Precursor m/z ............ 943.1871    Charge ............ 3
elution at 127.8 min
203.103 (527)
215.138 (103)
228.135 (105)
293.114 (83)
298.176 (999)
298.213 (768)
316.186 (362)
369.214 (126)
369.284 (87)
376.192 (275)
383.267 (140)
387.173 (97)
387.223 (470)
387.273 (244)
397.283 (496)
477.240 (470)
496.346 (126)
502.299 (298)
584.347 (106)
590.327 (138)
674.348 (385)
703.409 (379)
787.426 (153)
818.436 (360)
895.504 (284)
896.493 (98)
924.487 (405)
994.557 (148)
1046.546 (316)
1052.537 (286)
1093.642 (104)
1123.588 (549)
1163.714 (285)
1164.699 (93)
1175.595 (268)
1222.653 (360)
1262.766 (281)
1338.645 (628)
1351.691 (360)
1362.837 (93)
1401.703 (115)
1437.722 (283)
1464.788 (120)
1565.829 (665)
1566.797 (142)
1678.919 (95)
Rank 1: ALIVVPTRELAVQVYEDIDLLTSNR
How sure: 99%
PTMs: none | Bond coverage: 14 of 24 | Order taken from the database: A1-I3, P6-A11, D17-I18, S23-R25
Marked peaks: 376.192 -> y3, 477.240 -> y4, 590.327 -> y5, 703.409 -> y6, 818.436 -> y7, 1046.546 -> y9, 1175.595 -> y10, 1338.645 -> y11, 1437.722 -> y12, 298.213 -> b3, 397.283 -> b4, 496.346 -> b5, 1163.714 -> b11, 1262.766 -> b12, 369.284 -> a4, 298.176 -> internal-VPT
Probably mixed in: TTIAMGEESTEITLEVAQHLGDDLVR [z=3] - 203.103 -> b2, 316.186 -> b3, 387.223 -> b4, 387.273 -> y3, 502.299 -> y4, 674.348 -> y6, 787.426 -> y7, 924.487 -> y8, 1123.588 -> y10, 1222.653 -> y11, 1351.691 -> y12, 1464.788 -> y13, 1565.829 -> y14, 1678.919 -> y15

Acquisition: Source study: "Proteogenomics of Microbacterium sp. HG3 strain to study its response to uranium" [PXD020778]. Organism of origin: Microbacterium sp. The peptides result from digestion with trypsin. The experiment used Q Exactive HF as its mass spectrometer.